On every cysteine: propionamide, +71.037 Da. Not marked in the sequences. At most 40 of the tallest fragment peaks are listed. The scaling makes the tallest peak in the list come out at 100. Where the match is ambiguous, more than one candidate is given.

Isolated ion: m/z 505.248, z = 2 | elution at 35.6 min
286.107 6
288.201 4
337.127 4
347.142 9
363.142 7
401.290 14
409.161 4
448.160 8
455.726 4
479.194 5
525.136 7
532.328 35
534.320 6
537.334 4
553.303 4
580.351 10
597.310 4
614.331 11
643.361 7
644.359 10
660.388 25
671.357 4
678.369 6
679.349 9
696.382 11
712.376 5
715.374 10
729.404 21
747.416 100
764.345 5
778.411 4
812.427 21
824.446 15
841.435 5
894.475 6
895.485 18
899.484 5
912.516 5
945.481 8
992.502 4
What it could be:
1. DM(ox)SQMILR (prob. 99%)
Chemical formula: C40H72N12O14S2
Calculated monoisotopic mass: 1008.4732 Da
Explained intensity: 46%
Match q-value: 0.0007
Organism: Homo sapiens
Neutral mass: 1008.481 Da
Order not fixed by the main ion series: D1-M2, L7-R8
Fragment assignments: 288.20 is y2 +LR, 401.29 is y3 +I, 532.33 is y4 +M, 660.39 is y5 +Q, 747.42 is y6 +S, 643.36 is y5-NH3, 729.40 is y6-H2O

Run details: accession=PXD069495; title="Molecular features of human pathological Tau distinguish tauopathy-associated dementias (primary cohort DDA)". organism=Homo sapiens. Pathological Tau was isolated from post-mortem brains of people with different tauopathies (Alzheimer disease, familial AD, chronic traumatic encephalopathy, corticobasal degeneration, Pick's disease, progressive supranuclear palsy, dementia with Lewy bodies) and healthy controls to map disease-specific post-translational modifications. This subset holds data-dependent acquisition runs of sarkosyl-insoluble Tau fractions from Alzheimer disease and chronic traumatic encephalopathy cases. Sample details: material: cerebral cortex; clinical group: Alzheimer disease; extract: sarkosyl-insoluble fraction. The digesting enzyme was trypsin. Note that the instrument was timsTOF Pro.